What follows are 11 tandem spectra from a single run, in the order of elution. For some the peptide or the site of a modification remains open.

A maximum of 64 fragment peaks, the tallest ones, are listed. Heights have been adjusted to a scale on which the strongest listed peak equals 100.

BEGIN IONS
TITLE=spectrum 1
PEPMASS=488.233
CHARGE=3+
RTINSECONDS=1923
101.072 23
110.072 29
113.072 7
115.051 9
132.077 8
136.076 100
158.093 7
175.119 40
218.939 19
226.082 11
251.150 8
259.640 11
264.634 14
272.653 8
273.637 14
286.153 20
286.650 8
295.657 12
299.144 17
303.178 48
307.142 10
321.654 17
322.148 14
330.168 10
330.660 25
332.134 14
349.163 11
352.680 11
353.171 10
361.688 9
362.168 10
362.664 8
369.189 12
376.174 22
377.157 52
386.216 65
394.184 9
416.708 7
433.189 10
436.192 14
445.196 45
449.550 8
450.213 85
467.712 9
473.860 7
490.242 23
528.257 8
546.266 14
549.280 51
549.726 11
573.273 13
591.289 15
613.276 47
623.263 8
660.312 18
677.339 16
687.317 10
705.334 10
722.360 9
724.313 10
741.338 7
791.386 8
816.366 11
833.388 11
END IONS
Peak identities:
mz,ion
101.072,a1
110.072,immonium H
136.076,immonium Y
158.093,y1-NH3
175.119,y1
286.153,y2-NH3
295.657,b5-H2O^2+
303.178,y2
307.142,y4^2+
352.680,b6-H2O^2+
353.171,b6-NH3^2+
361.688,b6^2+
376.174,b3-H2O
377.157,b3-NH3
386.216,y3-CH4SO
394.184,b3
416.708,b7-H2O^2+
433.189,y3-NH3
450.213,y3
490.242,b4-NH3
549.280,y4-CH4SO
591.289,b5-NH3
613.276,y4
677.339,y5-CH4SO
705.334,b6-NH3
722.360,b6
724.313,y5-NH3
741.338,y5
833.388,b7-NH3
Peptide: QAH(+57.02)LTNQYM(+15.99)QR
Posterior probability: 70%

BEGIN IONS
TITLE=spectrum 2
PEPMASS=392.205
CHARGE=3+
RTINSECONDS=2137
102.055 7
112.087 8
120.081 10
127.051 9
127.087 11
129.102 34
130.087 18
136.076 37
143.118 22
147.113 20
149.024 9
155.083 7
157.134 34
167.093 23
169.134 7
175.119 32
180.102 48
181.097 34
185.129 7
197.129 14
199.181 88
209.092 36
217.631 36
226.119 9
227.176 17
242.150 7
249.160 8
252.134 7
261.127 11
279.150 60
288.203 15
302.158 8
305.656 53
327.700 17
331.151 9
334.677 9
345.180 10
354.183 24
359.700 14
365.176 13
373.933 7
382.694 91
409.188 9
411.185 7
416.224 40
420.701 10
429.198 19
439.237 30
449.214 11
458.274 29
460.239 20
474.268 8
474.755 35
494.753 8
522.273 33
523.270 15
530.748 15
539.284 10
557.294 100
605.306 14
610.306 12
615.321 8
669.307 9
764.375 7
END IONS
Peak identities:
mz,ion
102.055,a1
112.087,immonium R-NH3
175.119,y1
209.092,b2-H2O
242.150,ALG internal
305.656,y5^2+
345.180,y6-H2O^2+
354.183,y6^2+
382.694,y7^2+
416.224,y4
439.237,y8^2+
474.755,y9^2+
610.306,y5
764.375,y7
Peptide: EPALGPH(+57.02)GPSR
Posterior probability: 75%

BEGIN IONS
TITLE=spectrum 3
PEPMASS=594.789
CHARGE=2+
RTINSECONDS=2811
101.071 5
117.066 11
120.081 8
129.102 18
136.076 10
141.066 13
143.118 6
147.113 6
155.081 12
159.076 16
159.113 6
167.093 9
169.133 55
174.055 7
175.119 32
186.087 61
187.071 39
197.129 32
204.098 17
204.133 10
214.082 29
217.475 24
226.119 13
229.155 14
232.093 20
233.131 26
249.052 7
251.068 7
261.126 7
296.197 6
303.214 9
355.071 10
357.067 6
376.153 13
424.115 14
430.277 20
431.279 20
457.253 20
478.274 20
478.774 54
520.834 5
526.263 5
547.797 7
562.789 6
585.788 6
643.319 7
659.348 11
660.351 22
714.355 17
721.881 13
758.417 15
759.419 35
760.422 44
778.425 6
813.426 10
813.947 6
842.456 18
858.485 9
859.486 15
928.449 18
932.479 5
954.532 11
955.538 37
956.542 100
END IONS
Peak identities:
mz,ion
101.071,immonium Q
175.119,y1
197.129,b2-CH4SO
233.131,a2
261.126,b2
376.153,b3
457.253,y4
562.789,parent-CH4SO^2+
585.788,parent-H2O^2+
643.319,y5
714.355,y6
813.426,y7
928.449,y8
Peptide: M(+15.99)IDVAE(+57.02)PGQR
Posterior probability: 40%

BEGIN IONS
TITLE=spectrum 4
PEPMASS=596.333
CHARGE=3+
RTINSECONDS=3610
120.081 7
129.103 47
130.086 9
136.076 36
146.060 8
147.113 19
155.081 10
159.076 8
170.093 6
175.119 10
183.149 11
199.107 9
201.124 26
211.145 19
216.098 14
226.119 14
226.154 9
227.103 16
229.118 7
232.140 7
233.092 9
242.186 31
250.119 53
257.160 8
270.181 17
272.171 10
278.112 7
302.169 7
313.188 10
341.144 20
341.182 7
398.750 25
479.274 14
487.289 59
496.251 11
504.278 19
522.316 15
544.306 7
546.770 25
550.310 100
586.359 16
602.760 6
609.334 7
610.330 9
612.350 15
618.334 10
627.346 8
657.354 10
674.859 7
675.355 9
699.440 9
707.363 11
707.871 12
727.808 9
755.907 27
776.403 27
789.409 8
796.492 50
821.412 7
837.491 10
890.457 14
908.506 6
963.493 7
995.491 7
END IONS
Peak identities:
mz,ion
129.103,y1-H2O
130.086,y1-NH3
147.113,y1
341.144,PEN internal
341.182,VPSG internal
398.750,y8^2+
479.274,b4
487.289,y5
496.251,b9^2+
522.316,a5
550.310,b5
586.359,y6
610.330,y12-H2O^2+
699.440,y7
776.403,b7
796.492,y8
890.457,b8
Peptide: (+57.02)-RPPAAPENTPLVPSGVK
Posterior probability: 65%

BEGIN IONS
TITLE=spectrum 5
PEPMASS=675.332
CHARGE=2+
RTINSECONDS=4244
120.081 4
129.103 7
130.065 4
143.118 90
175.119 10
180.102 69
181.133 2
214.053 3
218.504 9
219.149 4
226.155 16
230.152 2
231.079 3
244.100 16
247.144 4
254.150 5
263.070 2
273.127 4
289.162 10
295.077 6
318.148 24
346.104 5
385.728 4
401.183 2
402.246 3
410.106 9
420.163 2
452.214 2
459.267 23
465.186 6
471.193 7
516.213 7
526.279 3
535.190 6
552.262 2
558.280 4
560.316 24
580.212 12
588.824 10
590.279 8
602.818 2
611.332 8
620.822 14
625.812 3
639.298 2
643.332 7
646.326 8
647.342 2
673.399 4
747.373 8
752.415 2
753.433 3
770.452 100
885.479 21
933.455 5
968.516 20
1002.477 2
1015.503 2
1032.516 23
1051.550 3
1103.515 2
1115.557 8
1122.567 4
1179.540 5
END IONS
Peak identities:
mz,ion
120.081,immonium F
175.119,y1
219.149,a2
247.144,b2
552.262,y12^2+
646.326,y8
747.373,y9
933.455,y10
1002.477,y11
1103.515,y12
Peptide: VFTS(-18.01)WTGGGAAASR
Posterior probability: 25%
Other contenders: VFT(-18.01)SWTGGGAAASR, 15%
Localization is not certain.

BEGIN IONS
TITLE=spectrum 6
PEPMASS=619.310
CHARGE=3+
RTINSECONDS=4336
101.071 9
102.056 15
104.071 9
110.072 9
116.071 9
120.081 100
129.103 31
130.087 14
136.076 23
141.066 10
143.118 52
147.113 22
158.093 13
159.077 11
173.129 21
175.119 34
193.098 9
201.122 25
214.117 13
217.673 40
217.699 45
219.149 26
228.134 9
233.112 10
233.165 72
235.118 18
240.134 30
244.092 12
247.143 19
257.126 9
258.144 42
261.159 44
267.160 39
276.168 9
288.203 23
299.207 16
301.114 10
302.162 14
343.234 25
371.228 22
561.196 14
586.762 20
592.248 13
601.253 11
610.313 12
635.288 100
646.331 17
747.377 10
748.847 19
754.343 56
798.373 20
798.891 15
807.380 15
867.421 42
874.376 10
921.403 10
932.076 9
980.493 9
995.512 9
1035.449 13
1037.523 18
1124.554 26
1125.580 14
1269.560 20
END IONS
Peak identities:
mz,ion
102.056,immonium E
110.072,immonium H
120.081,immonium F
158.093,y1-NH3
175.119,y1
214.117,VGG internal
228.134,GGI internal
233.165,a2
261.159,b2
288.203,y2
586.762,y9^2+
635.288,y10^2+
748.847,y13^2+
798.373,y14^2+
921.403,y7
1035.449,y8
1269.560,y10
Peptide: IFVGGIPHNC(+57.02)GE(+57.02)TELR
Posterior probability: 40%
Other contenders: IFVGGIPHNC(+57.02)GETE(+57.02)LR, 35%
Localization is not certain.

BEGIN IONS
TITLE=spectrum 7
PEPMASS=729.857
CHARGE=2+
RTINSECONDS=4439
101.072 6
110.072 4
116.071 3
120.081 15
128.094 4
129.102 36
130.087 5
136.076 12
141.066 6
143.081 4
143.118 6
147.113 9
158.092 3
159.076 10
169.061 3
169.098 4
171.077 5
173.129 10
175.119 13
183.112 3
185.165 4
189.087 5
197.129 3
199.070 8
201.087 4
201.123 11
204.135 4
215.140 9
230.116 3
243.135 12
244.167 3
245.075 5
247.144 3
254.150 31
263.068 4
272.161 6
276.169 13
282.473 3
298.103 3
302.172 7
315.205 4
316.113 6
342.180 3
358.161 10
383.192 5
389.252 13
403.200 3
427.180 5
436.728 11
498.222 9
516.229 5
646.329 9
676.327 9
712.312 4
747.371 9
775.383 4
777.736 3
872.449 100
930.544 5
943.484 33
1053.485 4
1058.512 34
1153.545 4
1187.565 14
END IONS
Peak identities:
mz,ion
141.066,b2-H2O
158.092,y1-NH3
159.076,b2
169.098,AP internal
173.129,SL-CO internal
175.119,y1
183.112,SL-H2O internal
197.129,PV internal
201.123,SL internal
215.140,LT internal
243.135,LE internal
244.167,a3
254.150,b3-H2O
272.161,b3
276.169,y2
298.103,EDA-H2O internal
316.113,EDA internal
358.161,LED internal
383.192,b4-H2O
389.252,y3
436.728,y7^2+
498.222,b5-H2O
516.229,b5
676.327,y5
872.449,y7
943.484,y8
1058.512,y9
1187.565,y10
Peptide: ASLEDAPVDD(+57.02)LTR
Posterior probability: 35%
Other contenders: ASLEDAPVD(+57.02)DLTR, 35%
Localization is not certain.

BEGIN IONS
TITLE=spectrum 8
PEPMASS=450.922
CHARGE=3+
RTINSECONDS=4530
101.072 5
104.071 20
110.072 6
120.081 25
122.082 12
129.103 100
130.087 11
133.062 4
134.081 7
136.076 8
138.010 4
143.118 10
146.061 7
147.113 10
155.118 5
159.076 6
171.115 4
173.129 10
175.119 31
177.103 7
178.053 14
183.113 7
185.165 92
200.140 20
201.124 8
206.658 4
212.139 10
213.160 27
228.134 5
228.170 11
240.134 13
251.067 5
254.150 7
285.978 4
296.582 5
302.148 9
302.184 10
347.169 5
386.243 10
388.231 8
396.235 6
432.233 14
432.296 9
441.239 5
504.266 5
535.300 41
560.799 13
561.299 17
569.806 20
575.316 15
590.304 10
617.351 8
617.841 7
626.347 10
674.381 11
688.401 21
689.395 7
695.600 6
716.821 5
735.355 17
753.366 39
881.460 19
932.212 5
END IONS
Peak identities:
mz,ion
120.081,immonium F
159.076,GT internal
173.129,TV-CO internal
175.119,y1
183.113,TV-H2O internal
185.165,a2
201.124,TV internal
213.160,b2
228.170,VK internal
386.243,GTVK internal
388.231,y3
441.239,y6^2+
535.300,y4
560.799,y9-H2O^2+
561.299,y9-NH3^2+
569.806,y9^2+
617.841,y10-NH3^2+
626.347,y10^2+
753.366,y5
881.460,y6
Peptide: VLGTVKW(+31.99)FNVR
Posterior probability: 90%
Formula: C63H99N17O16; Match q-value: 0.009

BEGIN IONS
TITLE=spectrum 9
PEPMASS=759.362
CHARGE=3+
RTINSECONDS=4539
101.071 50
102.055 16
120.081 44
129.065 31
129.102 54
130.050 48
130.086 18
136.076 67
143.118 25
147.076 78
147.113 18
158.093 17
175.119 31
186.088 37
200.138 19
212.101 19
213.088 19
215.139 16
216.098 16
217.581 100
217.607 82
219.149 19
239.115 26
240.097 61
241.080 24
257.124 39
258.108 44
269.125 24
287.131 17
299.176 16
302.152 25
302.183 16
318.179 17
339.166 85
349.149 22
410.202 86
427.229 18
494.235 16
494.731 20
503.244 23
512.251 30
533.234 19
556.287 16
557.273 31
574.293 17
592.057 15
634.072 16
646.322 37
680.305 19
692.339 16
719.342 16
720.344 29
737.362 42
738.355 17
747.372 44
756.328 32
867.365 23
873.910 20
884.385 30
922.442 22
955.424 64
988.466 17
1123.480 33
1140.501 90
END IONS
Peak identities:
mz,ion
101.071,a1
102.055,immonium E
120.081,immonium F
129.065,y1-H2O
130.050,y1-NH3
136.076,immonium Y
147.076,y1
158.093,GQ-CO internal
186.088,GQ internal
215.139,TL internal
216.098,SQ internal
239.115,b2-H2O
240.097,b2-NH3
257.124,b2
258.108,y2-H2O
318.179,VAF internal
339.166,b3-NH3
349.149,YGQ internal
410.202,b4-NH3
427.229,b4
533.234,y9-H2O^2+
556.287,b5-H2O
557.273,b5-NH3
574.293,b5
737.362,b6
756.328,y6
867.365,y7-NH3
884.385,y7
922.442,b8
955.424,y8
1123.480,y10-NH3
1140.501,y10
Peptide: QQVAFYGQTLGQAQAH(+57.02)SQEQ
Posterior probability: 70%

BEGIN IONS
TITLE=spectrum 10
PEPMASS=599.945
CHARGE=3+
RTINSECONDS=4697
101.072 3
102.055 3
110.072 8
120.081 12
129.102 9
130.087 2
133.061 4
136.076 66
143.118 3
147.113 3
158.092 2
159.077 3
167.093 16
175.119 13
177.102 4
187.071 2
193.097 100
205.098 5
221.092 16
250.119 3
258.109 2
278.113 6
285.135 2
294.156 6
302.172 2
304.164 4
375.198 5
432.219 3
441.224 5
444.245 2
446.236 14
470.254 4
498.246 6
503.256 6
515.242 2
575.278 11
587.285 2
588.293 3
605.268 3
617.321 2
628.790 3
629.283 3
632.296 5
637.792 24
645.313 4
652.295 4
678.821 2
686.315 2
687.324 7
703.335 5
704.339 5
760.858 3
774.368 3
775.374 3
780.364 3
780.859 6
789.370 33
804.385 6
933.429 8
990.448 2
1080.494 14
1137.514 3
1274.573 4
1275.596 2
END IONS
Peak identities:
mz,ion
101.072,immonium Q
102.055,immonium E
110.072,immonium H
120.081,immonium F
136.076,immonium Y
158.092,y1-NH3
175.119,y1
177.102,GF-CO internal
193.097,a2
205.098,GF internal
221.092,b2
250.119,a3
258.109,QE internal
278.113,b3
294.156,VH(+57.02) internal
304.164,y2
375.198,y3
441.224,FVH(+57.02) internal
446.236,y4
498.246,GFVH(+57.02) internal
575.278,y5
588.293,FVH(+57.02)F internal
628.790,y10-H2O^2+
629.283,y10-NH3^2+
637.792,y10^2+
686.315,y6-NH3
687.324,y11^2+
703.335,y6
760.858,y12^2+
780.364,y13-H2O^2+
780.859,y13-NH3^2+
789.370,y13^2+
804.385,y7
933.429,y8
1080.494,y9
1274.573,y10
Peptide: GYGFVH(+57.02)FETQEAAER
Posterior probability: 70%

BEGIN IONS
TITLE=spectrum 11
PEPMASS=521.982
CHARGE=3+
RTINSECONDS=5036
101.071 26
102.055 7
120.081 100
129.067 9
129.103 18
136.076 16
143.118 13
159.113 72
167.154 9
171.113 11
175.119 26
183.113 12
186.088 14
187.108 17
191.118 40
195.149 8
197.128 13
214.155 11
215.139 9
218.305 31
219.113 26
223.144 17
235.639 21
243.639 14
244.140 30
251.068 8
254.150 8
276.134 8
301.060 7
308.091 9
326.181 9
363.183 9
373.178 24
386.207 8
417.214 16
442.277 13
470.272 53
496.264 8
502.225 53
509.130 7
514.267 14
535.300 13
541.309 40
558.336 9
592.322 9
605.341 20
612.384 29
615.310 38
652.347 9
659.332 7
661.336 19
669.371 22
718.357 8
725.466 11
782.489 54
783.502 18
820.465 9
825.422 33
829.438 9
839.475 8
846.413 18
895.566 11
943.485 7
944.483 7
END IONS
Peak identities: nothing assigned
Peptide: unknown

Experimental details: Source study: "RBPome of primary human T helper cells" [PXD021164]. Species: Homo sapiens. The study maps RNA-binding proteins (the RBPome) of primary T helper cells by UV crosslinking followed by oligo-dT RNA interactome capture and orthogonal organic phase separation. This human RNA interactome capture subset compares UV-crosslinked with non-crosslinked CD4+ T cell blasts cultured under TH0 conditions from separate donors, plus one induced regulatory T cell sample. Sample conditions: material: CD4+ T helper cells (TH0 culture); treatment: UV crosslinking; extract: oligo-dT RNA interactome capture eluate, RNase treated. Digestion enzyme: trypsin. Tandem mass spectra were obtained on Q Exactive HF by means of HCD fragmentation.